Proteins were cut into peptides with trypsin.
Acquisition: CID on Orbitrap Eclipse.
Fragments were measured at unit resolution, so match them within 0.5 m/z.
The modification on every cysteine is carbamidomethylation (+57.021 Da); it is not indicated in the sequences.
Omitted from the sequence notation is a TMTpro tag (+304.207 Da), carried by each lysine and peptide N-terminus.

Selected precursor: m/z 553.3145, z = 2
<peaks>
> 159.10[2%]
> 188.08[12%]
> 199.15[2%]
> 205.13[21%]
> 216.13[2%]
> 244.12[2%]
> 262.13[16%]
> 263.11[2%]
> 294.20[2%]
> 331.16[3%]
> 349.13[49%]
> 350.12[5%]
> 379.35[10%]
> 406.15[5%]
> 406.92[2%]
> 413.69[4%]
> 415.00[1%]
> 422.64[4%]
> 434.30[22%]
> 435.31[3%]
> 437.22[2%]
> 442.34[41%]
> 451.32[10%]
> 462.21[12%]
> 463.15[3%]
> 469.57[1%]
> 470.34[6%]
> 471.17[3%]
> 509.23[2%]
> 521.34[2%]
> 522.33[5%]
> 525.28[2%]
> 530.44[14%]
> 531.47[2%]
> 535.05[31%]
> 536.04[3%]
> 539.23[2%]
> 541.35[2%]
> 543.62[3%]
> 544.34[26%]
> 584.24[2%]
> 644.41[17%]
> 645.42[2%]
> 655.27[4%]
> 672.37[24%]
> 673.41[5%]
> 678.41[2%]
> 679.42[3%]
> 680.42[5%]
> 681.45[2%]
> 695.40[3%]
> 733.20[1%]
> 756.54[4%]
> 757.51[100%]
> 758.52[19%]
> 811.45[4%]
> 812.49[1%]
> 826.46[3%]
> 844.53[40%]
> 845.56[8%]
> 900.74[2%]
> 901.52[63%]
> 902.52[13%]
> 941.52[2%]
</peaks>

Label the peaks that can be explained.
- 159.10: immonium W
- 188.08: y1-NH3
- 205.13: y1
- 244.12: y2-H2O
- 262.13: y2
- 331.16: y3-H2O
- 349.13: y3
- 350.12: y3 isotope
- 434.30: b1
- 435.31: b1 isotope
- 462.21: y4
- 463.15: y4 isotope
- 544.34: precursor-H2O++
- 644.41: b3
- 645.42: b3 isotope
- 672.37: y6
- 673.41: y6 isotope
- 757.51: b4
- 758.52: b4 isotope
- 826.46: b5-H2O
- 844.53: b5
- 845.56: b5 isotope
- 901.52: b6
- 902.52: b6 isotope

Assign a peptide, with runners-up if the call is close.
EPLISGW 99%

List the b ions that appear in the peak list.
b1, b3, b4, b5 and b6.

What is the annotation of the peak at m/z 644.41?
m/z 644.41 is due to b3, that is, the first 3 residues (EPL), charge 1+.

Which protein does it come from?
Sarcoplasmic/endoplasmic reticulum calcium ATPase 1 (ATP2A1, O14983), residues 826 to 832 (other genes whose proteins hold it: 1).